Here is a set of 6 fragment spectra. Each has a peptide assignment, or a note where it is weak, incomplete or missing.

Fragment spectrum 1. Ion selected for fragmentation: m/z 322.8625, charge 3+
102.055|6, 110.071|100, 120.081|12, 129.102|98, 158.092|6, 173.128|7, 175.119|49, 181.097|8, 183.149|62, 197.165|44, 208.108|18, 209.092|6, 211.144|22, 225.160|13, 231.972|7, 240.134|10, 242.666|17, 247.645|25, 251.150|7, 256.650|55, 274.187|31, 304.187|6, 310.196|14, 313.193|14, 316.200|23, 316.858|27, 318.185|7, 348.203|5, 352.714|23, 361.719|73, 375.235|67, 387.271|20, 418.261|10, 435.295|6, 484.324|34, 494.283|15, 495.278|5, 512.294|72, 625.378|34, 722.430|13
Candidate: QPEKPLVR (confidence 99%)
Calculated monoisotopic mass: 965.5658 Da
Intensity explained: 20%
Bond coverage: 4 of 7
Species: Homo sapiens
Precursor neutral mass: 965.566 Da
Specificity: one end was not made by the enzyme
Labelled peaks:
| m/z | ion |
|---|---|
| 175.119 | y_1 |
| 274.187 | y_2 |
| 387.271 | y_3 |
| 484.324 | y_4 |
| 242.666 | y_4^2 |
| 158.092 | y_1-17 |
| 208.108 | b_2-18 |
| 209.092 | b_2-17 |
| 316.858 | precursor-18^3 |
| 102.055 | imm E |

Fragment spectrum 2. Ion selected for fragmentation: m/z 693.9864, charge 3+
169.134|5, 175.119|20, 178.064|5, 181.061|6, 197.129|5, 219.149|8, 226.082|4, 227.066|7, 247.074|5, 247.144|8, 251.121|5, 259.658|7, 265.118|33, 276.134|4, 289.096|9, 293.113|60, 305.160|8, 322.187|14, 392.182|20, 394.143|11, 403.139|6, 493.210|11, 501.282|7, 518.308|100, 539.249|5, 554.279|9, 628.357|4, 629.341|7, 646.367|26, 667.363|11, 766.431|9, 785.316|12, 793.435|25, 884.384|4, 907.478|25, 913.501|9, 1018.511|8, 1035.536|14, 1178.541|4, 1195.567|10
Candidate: YEVFMDVC[Carbamidomethyl]QNFQPVFR via the M+1 peak (confidence 99%)
Calculated monoisotopic mass: 2077.9390 Da
Intensity explained: 88%
Bond coverage: 12 of 15
Species: Homo sapiens
Precursor neutral mass: 2078.937 Da (M+1 peak)
Labelled peaks:
| m/z | ion |
|---|---|
| 175.119 | y_1 |
| 322.187 | y_2 |
| 518.308 | y_4 |
| 259.658 | y_4^2 |
| 646.367 | y_5 |
| 793.435 | y_6 |
| 907.478 | y_7 |
| 1035.536 | y_8 |
| 1195.567 | y_9 |
| 293.113 | b_2 |
| 392.182 | b_3 |
| 539.249 | b_4 |
| 785.316 | b_6 |
| 884.384 | b_7 |
| 305.160 | y_2-17 |
| 501.282 | y_4-17 |
| 629.341 | y_5-17 |
| 1018.511 | y_8-17 |
| 1178.541 | y_9-17 |
| 265.118 | a_2 |
| 169.134 | int(PV-28) |
| 197.129 | int(PV) |
| 219.149 | int(VF-28) |
| 247.074 | int(MD) |
| 247.144 | int(VF) |
| 276.134 | int(FQ) |
| 289.096 | int(C[Carbamidomethyl]Q) |
| 394.143 | int(FMD) |
| 403.139 | int(C[Carbamidomethyl]QN) |
| 493.210 | int(VFMD) |

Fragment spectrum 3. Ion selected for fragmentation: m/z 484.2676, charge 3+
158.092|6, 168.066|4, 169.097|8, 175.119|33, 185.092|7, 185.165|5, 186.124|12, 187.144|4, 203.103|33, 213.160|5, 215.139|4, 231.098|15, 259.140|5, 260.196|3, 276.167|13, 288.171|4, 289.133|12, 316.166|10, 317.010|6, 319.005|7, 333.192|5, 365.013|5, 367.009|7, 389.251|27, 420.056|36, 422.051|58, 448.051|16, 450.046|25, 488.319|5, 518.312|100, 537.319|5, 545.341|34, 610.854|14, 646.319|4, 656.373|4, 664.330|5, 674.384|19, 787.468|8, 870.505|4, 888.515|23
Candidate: TEFK[Carbamidomethyl]TLEGVITR (confidence 90%)
Calculated monoisotopic mass: 1449.7827 Da
Intensity explained: 48%
Bond coverage: 10 of 11
Species: Homo sapiens
Precursor neutral mass: 1449.781 Da
Labelled peaks:
| m/z | ion |
|---|---|
| 175.119 | y_1 |
| 276.167 | y_2 |
| 389.251 | y_3 |
| 488.319 | y_4 |
| 545.341 | y_5 |
| 674.384 | y_6 |
| 787.468 | y_7 |
| 888.515 | y_8 |
| 537.319 | y_9^2 |
| 610.854 | y_10^2 |
| 231.098 | b_2 |
| 664.330 | b_5 |
| 158.092 | y_1-17 |
| 259.140 | y_2-17 |
| 186.124 | y_3-18^2 |
| 656.373 | y_6-18 |
| 870.505 | y_8-18 |
| 646.319 | b_5-18 |
| 203.103 | a_2 |
| 185.165 | int(VI-28) |
| 187.144 | int(TL-28) |
| 213.160 | int(VI) |
| 215.139 | int(TL) |
| 333.192 | int(FK[Carbamidomethyl]) |

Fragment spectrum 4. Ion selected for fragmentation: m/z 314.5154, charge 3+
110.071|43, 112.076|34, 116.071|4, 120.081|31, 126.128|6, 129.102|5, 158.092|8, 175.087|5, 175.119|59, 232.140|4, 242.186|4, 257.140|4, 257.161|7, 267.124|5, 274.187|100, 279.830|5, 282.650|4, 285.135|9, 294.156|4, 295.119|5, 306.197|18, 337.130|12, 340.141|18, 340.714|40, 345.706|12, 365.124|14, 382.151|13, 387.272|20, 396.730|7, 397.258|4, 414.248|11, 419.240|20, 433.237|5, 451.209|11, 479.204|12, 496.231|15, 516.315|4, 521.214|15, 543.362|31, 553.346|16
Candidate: NFHK[Formyl]LVR (confidence 90%)
Calculated monoisotopic mass: 940.5243 Da
Intensity explained: 59%
Bond coverage: 6 of 6
Species: Homo sapiens
Precursor neutral mass: 940.524 Da
Labelled peaks:
| m/z | ion |
|---|---|
| 175.119 | y_1 |
| 274.187 | y_2 |
| 387.272 | y_3 |
| 543.362 | y_4 |
| 340.714 | y_5^2 |
| 414.248 | y_6^2 |
| 158.092 | y_1-17 |
| 257.161 | y_2-17 |
| 382.151 | b_3-17 |
| 257.140 | int(FH-28) |
| 285.135 | int(FH) |
| 294.156 | int(HK[Formyl]) |
| 110.071 | imm H |
| 120.081 | imm F |

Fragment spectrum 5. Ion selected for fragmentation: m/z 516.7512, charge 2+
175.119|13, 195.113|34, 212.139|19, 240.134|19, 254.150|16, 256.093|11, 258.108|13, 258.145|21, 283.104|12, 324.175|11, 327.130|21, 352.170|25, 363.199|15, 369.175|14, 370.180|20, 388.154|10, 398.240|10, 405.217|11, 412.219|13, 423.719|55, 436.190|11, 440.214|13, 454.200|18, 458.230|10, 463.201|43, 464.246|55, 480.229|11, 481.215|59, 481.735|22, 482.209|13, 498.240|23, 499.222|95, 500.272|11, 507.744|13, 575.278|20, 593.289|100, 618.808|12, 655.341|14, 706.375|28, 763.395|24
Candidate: ADT[Dehydrated]GLETSTR (confidence 70%); else AD[Dehydrated]TGLETSTR (confidence 20%)
Positional isomers that this scan does not fully resolve.
Species: Homo sapiens
Precursor neutral mass: 1031.488 Da
Labelled peaks, assuming the first:
| m/z | ion |
|---|---|
| 175.119 | y_1 |
| 363.199 | y_3 |
| 464.246 | y_4 |
| 593.289 | y_5 |
| 706.375 | y_6 |
| 763.395 | y_7 |
| 423.719 | y_8^2 |
| 327.130 | b_4 |
| 440.214 | b_5 |
| 575.278 | y_5-18 |
| 412.219 | a_5 |
| 507.744 | precursor-18^2 |
| 254.150 | int(T[Dehydrated]GL) |
| 256.093 | int(DT[Dehydrated]G) |
| 369.175 | int(DT[Dehydrated]GL) |

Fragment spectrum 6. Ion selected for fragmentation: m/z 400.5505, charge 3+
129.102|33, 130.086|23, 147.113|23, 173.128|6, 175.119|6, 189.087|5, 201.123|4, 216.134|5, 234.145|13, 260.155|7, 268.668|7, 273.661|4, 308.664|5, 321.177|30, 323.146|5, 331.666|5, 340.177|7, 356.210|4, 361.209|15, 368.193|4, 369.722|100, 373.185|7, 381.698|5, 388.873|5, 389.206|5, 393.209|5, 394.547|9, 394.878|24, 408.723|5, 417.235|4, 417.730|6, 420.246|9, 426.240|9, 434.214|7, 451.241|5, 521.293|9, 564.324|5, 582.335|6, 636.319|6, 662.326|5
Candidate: QH[Carbamidomethyl]KLDTVSSK (confidence 40%); else [Carbamidomethyl]-QHKLDTVSSK (confidence 35%)
Positional isomers that this scan does not fully resolve.
Precursor neutral mass: 1198.630 Da
Labelled peaks, assuming the first:
| m/z | ion |
|---|---|
| 147.113 | y_1 |
| 234.145 | y_2 |
| 321.177 | y_3 |
| 420.246 | y_4 |
| 521.293 | y_5 |
| 636.319 | y_6 |
| 323.146 | b_2 |
| 451.241 | b_3 |
| 564.324 | b_4 |
| 340.177 | b_5^2 |
| 129.102 | y_1-18 |
| 130.086 | y_1-17 |
| 216.134 | y_2-18 |
| 434.214 | b_3-17 |
| 273.661 | b_4-18^2 |
| 662.326 | b_5-17 |
| 331.666 | b_5-17^2 |
| 381.698 | b_6-18^2 |
| 394.547 | precursor-18^3 |
| 394.878 | precursor-17^3 |
| 173.128 | int(TV-28) |
| 201.123 | int(TV) |

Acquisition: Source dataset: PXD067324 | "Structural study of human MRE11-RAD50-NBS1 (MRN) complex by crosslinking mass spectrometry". Sample: Homo sapiens. Protease for the digest: trypsin. The measurements were made on Orbitrap Exploris 480. Fragment m/z values are singly charged equivalents where a charge could be assigned, and as recorded otherwise.